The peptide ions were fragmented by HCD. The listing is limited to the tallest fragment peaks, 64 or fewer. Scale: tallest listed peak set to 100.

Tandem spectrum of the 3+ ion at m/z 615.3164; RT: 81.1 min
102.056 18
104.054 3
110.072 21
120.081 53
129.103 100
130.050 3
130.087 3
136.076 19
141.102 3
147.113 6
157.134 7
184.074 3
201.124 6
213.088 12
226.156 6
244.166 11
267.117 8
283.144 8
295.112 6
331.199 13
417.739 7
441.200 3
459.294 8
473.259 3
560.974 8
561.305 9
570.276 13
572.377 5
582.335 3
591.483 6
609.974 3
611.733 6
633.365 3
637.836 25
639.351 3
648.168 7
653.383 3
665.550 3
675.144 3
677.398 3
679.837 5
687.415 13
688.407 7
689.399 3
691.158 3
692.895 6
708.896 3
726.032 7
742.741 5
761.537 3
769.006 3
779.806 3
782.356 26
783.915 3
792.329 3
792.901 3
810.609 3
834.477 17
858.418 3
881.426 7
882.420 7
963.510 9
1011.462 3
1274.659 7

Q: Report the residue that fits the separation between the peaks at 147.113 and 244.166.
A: The spacing comes out at 97.053. That corresponds to proline (P), residue mass 97.053.

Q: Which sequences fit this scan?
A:
#1 KMYFPDVEFDIKSPK 0.99

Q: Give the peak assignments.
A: y1 147.113, y2 244.166, y3 331.199, y4 459.294, y5 572.377, y7 834.477, y7²⁺ 417.739, y8 963.510, y11 1274.659, y11²⁺ 637.836, y13²⁺ 792.901, y14²⁺ 858.418, b4 570.276, b6 782.356, b7 881.426, y1-H2O 129.103, y1-NH3 130.087, y2-H2O 226.156, y8-H2O²⁺ 473.259, PD internal 213.088, MY-CO internal 267.117, MY internal 295.112, PDVE internal 441.200, imm. E 102.056, imm. M 104.054, imm. F 120.081, imm. Y 136.076

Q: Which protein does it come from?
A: Neuroblast differentiation-associated protein AHNAK (AHNAK, Q09666), residues 5087 to 5101.